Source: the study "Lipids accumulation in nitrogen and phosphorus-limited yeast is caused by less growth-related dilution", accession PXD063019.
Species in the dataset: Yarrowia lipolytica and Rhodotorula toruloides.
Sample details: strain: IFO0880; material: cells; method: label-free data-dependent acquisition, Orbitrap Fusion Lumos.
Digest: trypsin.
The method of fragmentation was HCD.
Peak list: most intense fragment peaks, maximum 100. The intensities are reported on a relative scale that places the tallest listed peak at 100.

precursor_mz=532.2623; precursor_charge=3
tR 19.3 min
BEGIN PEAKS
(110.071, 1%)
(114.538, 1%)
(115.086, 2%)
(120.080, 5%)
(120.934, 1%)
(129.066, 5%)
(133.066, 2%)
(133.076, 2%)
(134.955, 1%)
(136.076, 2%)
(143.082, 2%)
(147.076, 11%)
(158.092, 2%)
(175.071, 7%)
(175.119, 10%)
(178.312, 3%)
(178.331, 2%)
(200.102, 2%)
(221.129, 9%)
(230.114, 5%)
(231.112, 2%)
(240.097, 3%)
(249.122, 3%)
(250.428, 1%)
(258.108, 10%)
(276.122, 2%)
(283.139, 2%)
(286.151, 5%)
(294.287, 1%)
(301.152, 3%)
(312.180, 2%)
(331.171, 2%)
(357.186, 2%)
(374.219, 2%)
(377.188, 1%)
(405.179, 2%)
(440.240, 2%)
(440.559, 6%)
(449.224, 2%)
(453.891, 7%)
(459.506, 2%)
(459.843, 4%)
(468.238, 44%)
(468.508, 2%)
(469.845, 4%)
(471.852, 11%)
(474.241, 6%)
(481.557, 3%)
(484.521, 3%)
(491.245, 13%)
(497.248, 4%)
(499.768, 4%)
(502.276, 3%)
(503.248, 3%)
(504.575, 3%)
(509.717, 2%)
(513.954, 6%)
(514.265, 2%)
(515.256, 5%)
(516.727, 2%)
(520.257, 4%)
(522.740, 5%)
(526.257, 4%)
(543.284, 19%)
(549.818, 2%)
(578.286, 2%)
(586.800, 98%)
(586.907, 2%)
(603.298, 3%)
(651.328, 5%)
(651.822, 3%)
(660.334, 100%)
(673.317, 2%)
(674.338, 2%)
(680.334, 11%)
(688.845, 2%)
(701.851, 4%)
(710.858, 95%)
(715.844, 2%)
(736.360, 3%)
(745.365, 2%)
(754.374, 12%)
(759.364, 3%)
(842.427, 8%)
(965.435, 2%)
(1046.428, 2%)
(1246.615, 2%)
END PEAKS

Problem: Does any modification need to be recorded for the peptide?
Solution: No, none to report.

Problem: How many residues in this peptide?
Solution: A total of 14 residues.

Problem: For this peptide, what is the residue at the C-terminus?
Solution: It is arginine (R).

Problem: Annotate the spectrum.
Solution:
175.12	y1 +R
312.18	y2 +H
440.24	y3 +Q
603.30	y4 +Y
674.34	y5 +A
842.43	y7 +PA
499.77	y8(2+) +R
543.28	y9(2+) +S
586.80	y10(2+) +S
660.33	y11(2+) +F
440.56	y11(3+)
710.86	y12(2+) +T
474.24	y12(3+)
754.37	y13(2+) +S
503.25	y13(3+)
175.07	b2 +SS
276.12	b3 +T
158.09	y1-NH3
651.33	y11-H2O(2+)
651.82	y11-NH3(2+)
701.85	y12-H2O(2+)
258.11	b3-H2O
405.18	b4-H2O
147.08	a2
526.26	precursor-H2O(3+)
115.09	int. AA-CO
143.08	int. AA
221.13	int. TF-CO
231.11	int. TF-H2O
249.12	int. TF
331.17	int. SSR
110.07	imm H
120.08	imm F
136.08	imm Y

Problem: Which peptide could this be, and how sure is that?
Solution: SSTFSSRPAAYQHR, probability 99%